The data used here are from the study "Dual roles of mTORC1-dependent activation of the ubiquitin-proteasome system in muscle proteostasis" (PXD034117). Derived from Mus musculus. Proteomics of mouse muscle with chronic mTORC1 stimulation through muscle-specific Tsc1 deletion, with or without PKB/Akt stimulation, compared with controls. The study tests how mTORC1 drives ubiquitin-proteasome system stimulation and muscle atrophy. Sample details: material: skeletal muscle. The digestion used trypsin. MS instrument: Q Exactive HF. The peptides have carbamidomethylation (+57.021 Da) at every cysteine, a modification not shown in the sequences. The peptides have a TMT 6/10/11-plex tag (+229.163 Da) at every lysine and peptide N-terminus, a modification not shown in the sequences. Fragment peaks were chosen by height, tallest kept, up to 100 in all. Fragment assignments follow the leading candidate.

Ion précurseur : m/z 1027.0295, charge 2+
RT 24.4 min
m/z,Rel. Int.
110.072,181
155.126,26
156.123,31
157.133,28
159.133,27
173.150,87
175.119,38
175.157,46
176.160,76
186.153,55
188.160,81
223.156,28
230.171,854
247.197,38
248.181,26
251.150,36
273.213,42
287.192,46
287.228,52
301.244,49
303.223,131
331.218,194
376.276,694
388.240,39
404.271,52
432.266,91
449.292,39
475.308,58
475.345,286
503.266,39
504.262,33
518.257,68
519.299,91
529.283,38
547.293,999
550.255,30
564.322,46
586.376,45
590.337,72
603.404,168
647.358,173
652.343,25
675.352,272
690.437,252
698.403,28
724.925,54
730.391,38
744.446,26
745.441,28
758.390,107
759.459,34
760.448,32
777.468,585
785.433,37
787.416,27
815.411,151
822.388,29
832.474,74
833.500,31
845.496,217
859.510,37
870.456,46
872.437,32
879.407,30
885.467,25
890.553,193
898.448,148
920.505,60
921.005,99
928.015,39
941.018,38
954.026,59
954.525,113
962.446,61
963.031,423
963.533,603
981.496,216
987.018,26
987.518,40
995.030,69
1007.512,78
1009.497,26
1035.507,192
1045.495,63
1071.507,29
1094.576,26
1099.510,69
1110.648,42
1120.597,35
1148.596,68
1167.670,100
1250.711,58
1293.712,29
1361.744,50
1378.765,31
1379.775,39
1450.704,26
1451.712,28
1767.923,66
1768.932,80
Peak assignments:
b3: 547.293
whole tag: 230.171
y1: 376.276
y5: 777.468
y2: 475.345
b4: 675.352
y4: 690.437
b1: 331.218
y6: 890.553
imm(H): 110.072
a4: 647.358
y3: 603.404
b6-CH4SO: 815.411
a1: 303.223
b5-CH4SO: 758.390
y9-CH4SO: 1167.670
b2: 432.266
a3: 519.299
b8-CH4SO: 1099.510
parent-CH4SO(2+): 995.030
b7-CH4SO: 962.446
a2: 404.271
y3-NH3: 586.376
y8-CH4SO: 1110.648
b3-H2O: 529.283
HI internal: 251.150
y5-H2O: 759.459
y5-NH3: 760.448
b6: 879.407
b5: 822.388
HI-CO internal: 223.156
Proposed sequence: TTDQM(ox)GM(ox)HISSQVK
Est. probability: 99%
Alternatives: n/a
Formula: C79[13C]8H147N21[15N]2O29S2; Theoretical neutral mass: 2052.0386 Da; Mass error: +2.9 ppm; Intensity explained: 57%; Bond coverage: 12 of 13; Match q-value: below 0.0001; From protein: Titin (Ttn, A2ASS6); Residues: 780-793; Order not shown by the fragments: M7-H8